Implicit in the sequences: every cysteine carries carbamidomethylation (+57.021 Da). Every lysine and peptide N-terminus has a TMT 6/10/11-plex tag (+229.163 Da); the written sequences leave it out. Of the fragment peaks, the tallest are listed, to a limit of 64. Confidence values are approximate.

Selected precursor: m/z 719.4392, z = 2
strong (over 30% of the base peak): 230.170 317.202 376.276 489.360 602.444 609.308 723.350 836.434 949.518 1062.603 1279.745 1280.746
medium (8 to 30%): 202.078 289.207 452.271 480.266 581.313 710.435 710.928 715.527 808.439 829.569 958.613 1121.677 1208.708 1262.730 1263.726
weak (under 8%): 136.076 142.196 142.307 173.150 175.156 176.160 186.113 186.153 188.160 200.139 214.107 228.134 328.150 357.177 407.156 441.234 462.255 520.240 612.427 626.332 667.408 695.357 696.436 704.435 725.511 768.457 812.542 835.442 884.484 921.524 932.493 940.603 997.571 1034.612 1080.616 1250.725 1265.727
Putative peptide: SYENILLK
Confidence: strong, 95%
Also possible: SYENLLLK (very weak, 5%)
PTMs: only the fixed ones
Mass error: -0.4 ppm
Bonds covered: 7 of 7
Fragment ions for the leading candidate:
y1	376.276
y2	489.360
y3	602.444
y4	715.527
y5	829.569
y6	958.613
y7	1121.677
b1	317.202
b2	480.266
b3	609.308
b4	723.350
b5	836.434
b6	949.518
b7	1062.603
y5-NH3	812.542
y6-H2O	940.603
b2-H2O	462.255
b6-NH3	932.493
a1	289.207
a2	452.271
a3	581.313
a4	695.357
a5	808.439
a6	921.524
a7	1034.612
precursor-H2O 2+	710.435
precursor-NH3 2+	710.928
int(NI-CO)	200.139
int(NI)	228.134
int(ENI)	357.177
int(YEN)	407.156
int(YENI)	520.240
Y immonium	136.076
tag ion	230.170

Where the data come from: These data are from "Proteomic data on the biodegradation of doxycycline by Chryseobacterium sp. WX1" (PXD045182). Species: Chryseobacterium sp. P567. Protein digestion was performed with trypsin. Instrument: Orbitrap Exploris 480; fragmentation: HCD.